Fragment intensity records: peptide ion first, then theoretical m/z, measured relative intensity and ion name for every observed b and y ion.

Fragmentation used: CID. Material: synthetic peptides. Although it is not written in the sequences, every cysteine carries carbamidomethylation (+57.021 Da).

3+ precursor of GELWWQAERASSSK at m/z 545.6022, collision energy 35
161.092=1 "y3 2+"
187.071=7 "b2"
234.145=1 "y2"
240.127=1 "y5 2+"
300.155=11 "b3"
318.177=2 "y6 2+"
321.177=1 "y3"
382.698=3 "y7 2+"
408.209=1 "y4"
418.217=8 "y8 2+"
479.246=2 "y5"
482.246=16 "y9 2+"
486.235=13 "b4"
575.286=57 "y10 2+"
578.780=2 "b9 2+"
614.299=1 "b10 2+"
635.347=1 "y6"
657.815=1 "b11 2+"
668.326=99 "y11 2+"
672.314=4 "b5"
701.331=1 "b12 2+"
724.868=100 "y12 2+"
744.847=3 "b13 2+"
764.390=1 "y7"
789.389=1 "y13 2+"
800.373=2 "b6"
835.427=1 "y8"
871.410=1 "b7"
963.485=1 "y9"
1000.452=1 "b8"
1149.565=1 "y10"

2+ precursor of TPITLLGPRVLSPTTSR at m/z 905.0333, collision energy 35
312.192=11 "b3"
363.199=2 "y3"
413.239=18 "b4"
464.246=16 "y4"
475.295=8 "b9 2+"
524.829=6 "b10 2+"
526.324=18 "b5"
557.322=19 "y10 2+"
561.299=44 "y5"
581.371=8 "b11 2+"
585.833=37 "y11 2+"
639.408=24 "b6"
642.375=31 "y12 2+"
648.331=41 "y6"
673.414=8 "b13 2+"
696.429=20 "b7"
698.917=38 "y13 2+"
723.938=6 "b14 2+"
749.441=19 "y14 2+"
761.415=47 "y7"
774.461=24 "b15 2+"
805.983=39 "y15 2+"
854.509=63 "y16 2+"
860.484=100 "y8"
949.583=27 "b9"
1016.585=8 "y9"
1048.651=20 "b10"
1113.637=7 "y10"
1161.735=47 "b11"
1170.659=29 "y11"
1248.767=49 "b12"
1283.743=6 "y12"
1345.820=5 "b13"
1396.827=5 "y13"
1446.868=14 "b14"
1497.875=1 "y14"
1547.916=17 "b15"
1610.959=3 "y15"
1634.948=51 "b16"

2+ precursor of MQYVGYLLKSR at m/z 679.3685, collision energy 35
260.106=28 "b2"
262.151=7 "y2"
308.711=1 "y5 2+"
390.242=12 "y6 2+"
390.246=12 "y3"
423.170=37 "b3"
468.287=3 "y8 2+"
503.330=18 "y4"
522.238=6 "b4"
548.797=1 "b9 2+"
549.819=46 "y9 2+"
579.260=3 "b5"
592.313=1 "b10 2+"
613.848=15 "y10 2+"
616.414=19 "y5"
742.323=3 "b6"
779.477=16 "y6"
836.499=100 "y7"
855.407=4 "b7"
935.567=52 "y8"
968.491=6 "b8"
1096.586=1 "b9"
1098.631=65 "y9"
1183.618=2 "b10"
1226.689=2 "y10"

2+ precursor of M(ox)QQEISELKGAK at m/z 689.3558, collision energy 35
218.150=1 "y2"
275.171=31 "y3"
276.101=28 "b2"
323.200=2 "y6 2+"
403.266=19 "y4"
404.160=24 "b3"
423.258=1 "y8 2+"
516.350=32 "y5"
533.202=39 "b4"
552.274=18 "b9 2+"
580.784=7 "b10 2+"
615.838=14 "y11 2+"
616.303=14 "b11 2+"
645.393=33 "y6"
646.286=40 "b5"
732.425=100 "y7"
733.319=41 "b6"
845.509=79 "y8"
862.361=10 "b7"
974.552=68 "y9"
975.445=55 "b8"
1102.610=62 "y10"
1103.540=60 "b9"
1160.562=3 "b10"
1230.669=3 "y11"
1231.599=22 "b11"

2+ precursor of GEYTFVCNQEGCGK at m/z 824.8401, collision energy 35
350.135=4 "b3"
364.165=4 "y3"
421.186=18 "y4"
451.182=5 "b4"
550.229=14 "y5"
598.251=9 "b5"
599.753=7 "y10 2+"
650.276=12 "y11 2+"
678.288=14 "y6"
697.319=27 "b6"
731.808=21 "y12 2+"
792.331=55 "y7"
796.329=4 "y13 2+"
857.350=6 "b7"
952.361=100 "y8"
971.393=7 "b8"
1051.430=64 "y9"
1099.451=9 "b9"
1198.498=31 "y10"
1228.494=10 "b10"
1285.515=3 "b11"
1299.546=13 "y11"
1445.546=6 "b12"
1462.609=1 "y12"
1502.568=2 "b13"

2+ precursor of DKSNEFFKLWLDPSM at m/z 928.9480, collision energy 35
331.161=1 "b3"
334.143=32 "y3"
445.204=4 "b4"
449.170=18 "y4"
495.260=6 "y8 2+"
498.743=3 "b8 2+"
555.285=8 "b9 2+"
562.254=4 "y5"
574.247=28 "b5"
648.325=11 "b10 2+"
704.867=10 "b11 2+"
721.315=3 "b6"
748.333=22 "y6"
762.380=44 "b12 2+"
810.906=14 "b13 2+"
854.422=39 "b14 2+"
861.417=15 "y7"
868.384=30 "b7"
871.435=31 "y14 2+"
989.512=13 "y8"
996.479=11 "b8"
1109.563=16 "b9"
1136.581=10 "y9"
1283.649=27 "y10"
1295.642=19 "b10"
1408.726=22 "b11"
1412.692=4 "y11"
1523.753=100 "b12"
1526.735=4 "y12"
1613.767=11 "y13"

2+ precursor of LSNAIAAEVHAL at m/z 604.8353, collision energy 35
201.123=1 "b2"
203.139=1 "y2"
315.166=5 "b3"
320.177=1 "y6 2+"
340.198=13 "y3"
386.203=22 "b4"
412.237=2 "y8 2+"
439.266=15 "y4"
447.756=1 "y9 2+"
499.287=33 "b5"
503.769=8 "b10 2+"
504.777=6 "y10 2+"
539.288=81 "b11 2+"
548.293=3 "y11 2+"
568.309=28 "y5"
570.325=15 "b6"
639.346=41 "y6"
641.362=9 "b7"
710.383=100 "y7"
770.404=7 "b8"
823.467=41 "y8"
869.473=9 "b9"
894.504=9 "y9"
1006.532=5 "b10"
1008.547=7 "y10"
1077.569=4 "b11"
1095.579=2 "y11"

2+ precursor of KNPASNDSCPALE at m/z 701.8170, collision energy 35
243.145=3 "b2"
261.145=13 "y2"
332.182=1 "y3"
340.198=1 "b3"
364.172=1 "b7 2+"
407.688=1 "b8 2+"
411.235=7 "b4"
429.234=53 "y4"
498.267=3 "b5"
536.230=3 "b10 2+"
571.748=19 "b11 2+"
589.265=7 "y5"
612.310=5 "b6"
628.290=100 "b12 2+"
676.297=4 "y6"
727.337=6 "b7"
791.324=3 "y7"
814.369=7 "b8"
905.367=5 "y8"
974.400=76 "b9"
992.399=11 "y9"
1063.436=1 "y10"
1071.452=1 "b10"
1142.490=28 "b11"
1160.489=26 "y11"
1255.574=3 "b12"
1274.532=1 "y12"

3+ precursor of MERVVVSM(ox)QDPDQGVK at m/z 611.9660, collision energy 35
209.099=2 "b3 2+"
216.134=2 "y4 2+"
246.181=11 "y2"
261.090=3 "b2"
303.203=4 "y3"
308.168=5 "b5 2+"
322.174=22 "y6 2+"
357.702=5 "b6 2+"
379.688=4 "y7 2+"
401.218=5 "b7 2+"
417.191=7 "b3"
431.261=9 "y4"
443.717=10 "y8 2+"
474.736=11 "b8 2+"
516.260=12 "b4"
517.235=23 "y9 2+"
538.765=42 "b9 2+"
546.288=6 "y5"
560.751=54 "y10 2+"
596.278=100 "b10 2+"
615.328=8 "b5"
643.341=86 "y6"
659.819=5 "y12 2+"
702.318=9 "b12 2+"
709.353=4 "y13 2+"
714.397=55 "b6"
758.368=41 "y7"
766.348=8 "b13 2+"
787.404=14 "y14 2+"
794.858=8 "b14 2+"
801.429=19 "b7"
844.393=62 "b15 2+"
851.925=5 "y15 2+"
886.427=26 "y8"
948.464=14 "b8"
1033.462=2 "y9"
1076.523=5 "b9"
1120.494=2 "y10"
1191.550=6 "b10"
1219.562=1 "y11"

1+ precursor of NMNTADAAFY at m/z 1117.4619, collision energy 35
329.150=1 "y2"
360.134=1 "b3"
400.187=1 "y3"
461.181=2 "b4"
471.224=1 "y4"
532.218=4 "b5"
586.251=5 "y5"
647.245=9 "b6"
657.288=6 "y6"
718.282=11 "b7"
758.336=3 "y7"
789.320=55 "b8"
872.378=4 "y8"
936.388=100 "b9"
1003.419=1 "y9"

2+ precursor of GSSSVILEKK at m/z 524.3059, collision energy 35
145.061=1 "b2"
147.113=1 "y1"
232.093=1 "b3"
275.208=47 "y2"
315.713=1 "y5 2+"
319.125=2 "b4"
365.247=12 "y6 2+"
404.250=18 "y3"
408.763=21 "y7 2+"
418.193=10 "b5"
451.253=1 "b9 2+"
452.279=66 "y8 2+"
495.795=23 "y9 2+"
517.334=45 "y4"
531.277=5 "b6"
630.419=100 "y5"
644.361=7 "b7"
729.487=34 "y6"
773.404=26 "b8"
816.519=38 "y7"
901.499=8 "b9"
903.551=18 "y8"

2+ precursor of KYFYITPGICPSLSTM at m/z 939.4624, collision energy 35
292.166=1 "b2"
338.138=1 "y3"
439.234=3 "b3"
451.222=1 "y4"
538.254=1 "y5"
542.297=1 "b9 2+"
602.297=5 "b4"
622.313=1 "b10 2+"
635.307=21 "y6"
714.355=3 "b12 2+"
715.381=57 "b5"
770.897=9 "b13 2+"
795.338=43 "y7"
814.413=8 "b14 2+"
816.429=80 "b6"
864.937=6 "b15 2+"
908.422=4 "y8"
913.482=4 "b7"
965.443=2 "y9"
970.503=2 "b8"
1062.496=100 "y10"
1083.587=49 "b9"
1163.543=66 "y11"
1243.618=31 "b10"
1276.628=5 "y12"
1340.671=1 "b11"
1427.703=3 "b12"
1439.691=4 "y13"
1540.787=9 "b13"
1586.759=1 "y14"
1627.819=3 "b14"